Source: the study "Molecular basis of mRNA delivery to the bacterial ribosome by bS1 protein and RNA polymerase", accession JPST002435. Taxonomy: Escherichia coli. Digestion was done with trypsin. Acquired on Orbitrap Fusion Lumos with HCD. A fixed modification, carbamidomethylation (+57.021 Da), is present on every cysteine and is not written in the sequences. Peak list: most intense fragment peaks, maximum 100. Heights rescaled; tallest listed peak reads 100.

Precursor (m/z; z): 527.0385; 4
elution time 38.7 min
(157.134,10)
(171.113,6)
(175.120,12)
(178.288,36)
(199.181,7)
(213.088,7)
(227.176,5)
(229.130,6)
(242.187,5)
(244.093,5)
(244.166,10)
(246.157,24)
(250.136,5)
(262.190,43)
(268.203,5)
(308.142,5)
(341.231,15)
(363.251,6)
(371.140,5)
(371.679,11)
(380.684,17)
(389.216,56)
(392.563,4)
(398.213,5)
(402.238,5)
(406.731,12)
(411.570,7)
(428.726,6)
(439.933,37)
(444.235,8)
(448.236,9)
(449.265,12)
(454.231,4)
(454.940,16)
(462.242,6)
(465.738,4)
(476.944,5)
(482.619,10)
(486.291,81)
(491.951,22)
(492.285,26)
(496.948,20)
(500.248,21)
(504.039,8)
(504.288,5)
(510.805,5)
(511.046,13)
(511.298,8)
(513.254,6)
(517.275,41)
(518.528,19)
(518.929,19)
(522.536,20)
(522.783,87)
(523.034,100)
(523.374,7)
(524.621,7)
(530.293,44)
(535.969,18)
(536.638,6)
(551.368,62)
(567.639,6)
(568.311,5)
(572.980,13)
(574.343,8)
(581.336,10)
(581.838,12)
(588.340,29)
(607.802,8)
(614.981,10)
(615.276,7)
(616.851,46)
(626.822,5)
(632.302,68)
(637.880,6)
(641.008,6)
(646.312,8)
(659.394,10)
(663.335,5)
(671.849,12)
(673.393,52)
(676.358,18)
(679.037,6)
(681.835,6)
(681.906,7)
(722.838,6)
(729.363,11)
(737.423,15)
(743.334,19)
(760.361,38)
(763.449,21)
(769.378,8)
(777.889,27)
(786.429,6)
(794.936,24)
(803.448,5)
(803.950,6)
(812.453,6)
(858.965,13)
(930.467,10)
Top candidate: ALRPLPDKFHGLQDQE[Methyl]AR (probable, 90%)
Modified residues: methylation on E16; Chemical formula: C93H149N29O27; Calculated monoisotopic mass: 2104.1178 Da; Matched intensity: 67%; Bonds covered: 14 of 17; Organism: Escherichia coli; Neutral mass: 2104.125 Da
Explained peaks:
mz,ion
175.120,y1+
246.157,y2+
389.216,y3+
517.275,y4+
632.302,y5+
760.361,y6+
380.684,y6++
930.467,y8+
465.738,y8++
607.802,y10++
671.849,y11++
448.236,y11+++
729.363,y12++
777.889,y13++
518.929,y13+++
641.008,y16+++
341.231,b3+
551.368,b5+
763.449,b7+
588.340,b10++
392.563,b10+++
616.851,b11++
411.570,b11+++
673.393,b12++
449.265,b12+++
737.423,b13++
491.951,b13+++
794.936,b14++
530.293,b14+++
858.965,b15++
572.980,b15+++
229.130,y2-NH3+
500.248,y4-NH3+
250.136,y4-H2O++
615.276,y5-NH3+
308.142,y5-NH3++
743.334,y6-NH3+
371.679,y6-H2O++
663.335,y11-NH3++
769.378,y13-NH3++
510.805,b9-H2O++
511.298,b9-NH3++
786.429,b14-NH3++
157.134,a2+
523.374,a5+
522.536,prec-H2O++++
522.783,prec-NH3++++
171.113,internal GL
213.088,internal PD
244.093,internal QD
492.285,b13+++ isotope
523.034,prec-NH3++++ isotope